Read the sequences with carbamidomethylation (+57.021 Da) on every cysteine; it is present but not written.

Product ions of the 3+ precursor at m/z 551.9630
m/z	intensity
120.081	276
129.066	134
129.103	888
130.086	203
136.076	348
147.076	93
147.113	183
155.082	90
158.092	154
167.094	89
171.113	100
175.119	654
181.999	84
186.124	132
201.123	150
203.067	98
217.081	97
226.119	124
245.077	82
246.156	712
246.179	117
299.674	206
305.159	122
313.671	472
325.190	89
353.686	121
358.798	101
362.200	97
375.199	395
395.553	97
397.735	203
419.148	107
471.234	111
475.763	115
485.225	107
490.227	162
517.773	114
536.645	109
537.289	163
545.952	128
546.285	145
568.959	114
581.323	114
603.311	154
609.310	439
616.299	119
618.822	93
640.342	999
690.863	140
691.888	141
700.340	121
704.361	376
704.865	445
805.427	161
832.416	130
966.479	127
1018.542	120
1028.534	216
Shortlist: {"SRRPEPVQTLDEAR": 0.99}
Molecular formula: C68H116N24O24
Backbone bonds with an ion: 9 of 13
Organism: Homo sapiens
Fragment assignments:
120.081	276	?
129.066	134	?
129.103	888	?
130.086	203	?
136.076	348	?
147.076	93	?
147.113	183	?
155.082	90	?
158.092	154	y1-NH3
167.094	89	?
171.113	100	?
175.119	654	y1
181.999	84	?
186.124	132	?
201.123	150	?
203.067	98	?
217.081	97	DE-CO internal
226.119	124	?
245.077	82	DE internal
246.156	712	y2
246.179	117	?
299.674	206	?
305.159	122	b5-NH3^2
313.671	472	b5^2
325.190	89	PVQ internal
353.686	121	b6-NH3^2
358.798	101	?
362.200	97	b6^2
375.199	395	y3
395.553	97	?
397.735	203	?
419.148	107	?
471.234	111	?
475.763	115	b8^2
485.225	107	?
490.227	162	y4
517.773	114	b9-NH3^2
536.645	109	?
537.289	163	?
545.952	128	parent-H2O^3
546.285	145	parent-NH3^3
568.959	114	?
581.323	114	?
603.311	154	y5
609.310	439	b5-NH3
616.299	119	?
618.822	93	y11-H2O^2
640.342	999	b11^2
690.863	140	?
691.888	141	?
700.340	121	?
704.361	376	y6
704.865	445	b12^2
805.427	161	b7-NH3
832.416	130	y7
966.479	127	?
1018.542	120	?
1028.534	216	y9

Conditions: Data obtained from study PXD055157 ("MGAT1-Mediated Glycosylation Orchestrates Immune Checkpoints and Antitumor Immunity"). Origin (species): Homo sapiens. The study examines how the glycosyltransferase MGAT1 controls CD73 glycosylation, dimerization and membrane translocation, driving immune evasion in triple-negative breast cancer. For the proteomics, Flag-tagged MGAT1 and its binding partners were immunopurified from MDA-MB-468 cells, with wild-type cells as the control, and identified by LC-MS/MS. Sample conditions: strain: MDA-MB-468; material: cell lysate; extract: anti-Flag immunopurification, on-bead digest. Proteolytic enzyme: trypsin. The fragmentation method was HCD, and the measurements were made on Q Exactive Plus.